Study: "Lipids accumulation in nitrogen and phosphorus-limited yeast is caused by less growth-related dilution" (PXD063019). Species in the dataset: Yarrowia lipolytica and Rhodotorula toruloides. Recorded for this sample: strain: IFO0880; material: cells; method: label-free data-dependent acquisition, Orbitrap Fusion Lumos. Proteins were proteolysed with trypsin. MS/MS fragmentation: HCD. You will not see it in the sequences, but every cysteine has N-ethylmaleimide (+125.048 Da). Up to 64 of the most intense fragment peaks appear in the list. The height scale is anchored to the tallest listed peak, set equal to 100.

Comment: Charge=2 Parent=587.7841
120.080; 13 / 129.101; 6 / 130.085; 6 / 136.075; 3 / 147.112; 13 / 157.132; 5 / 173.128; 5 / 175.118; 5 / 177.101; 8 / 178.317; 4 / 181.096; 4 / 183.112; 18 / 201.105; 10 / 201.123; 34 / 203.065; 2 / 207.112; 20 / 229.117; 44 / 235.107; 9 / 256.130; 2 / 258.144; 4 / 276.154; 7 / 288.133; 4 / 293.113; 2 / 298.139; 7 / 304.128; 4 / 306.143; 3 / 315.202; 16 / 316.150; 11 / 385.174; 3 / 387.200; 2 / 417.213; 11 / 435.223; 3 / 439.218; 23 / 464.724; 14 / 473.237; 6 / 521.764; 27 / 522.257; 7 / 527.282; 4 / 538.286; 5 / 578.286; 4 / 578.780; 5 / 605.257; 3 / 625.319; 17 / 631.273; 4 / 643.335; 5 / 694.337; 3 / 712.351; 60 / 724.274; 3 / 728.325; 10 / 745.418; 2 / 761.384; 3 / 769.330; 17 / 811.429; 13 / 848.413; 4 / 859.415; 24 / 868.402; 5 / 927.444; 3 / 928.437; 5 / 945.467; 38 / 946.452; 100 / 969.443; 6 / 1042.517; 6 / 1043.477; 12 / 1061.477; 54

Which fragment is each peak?
147.112,y1
276.154,y2
439.218,y3
538.286,y4
625.319,y5
712.351,y6
859.415,y7
946.452,y8
1061.477,y9
229.117,b2
316.150,b3
129.101,y1-H2O
130.085,y1-NH3
258.144,y2-H2O
694.337,y6-H2O
928.437,y8-H2O
464.724,y8-H2O^2
1043.477,y9-H2O
298.139,b3-H2O
201.123,a2
578.780,prec-H2O^2
203.065,internal DS
207.112,internal SF-CO
235.107,internal SF
293.113,internal YQ(+0.98)
120.080,imm F
136.075,imm Y

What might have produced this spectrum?
LDSFSSVYQ(+0.98)K
Reliability: high, 99%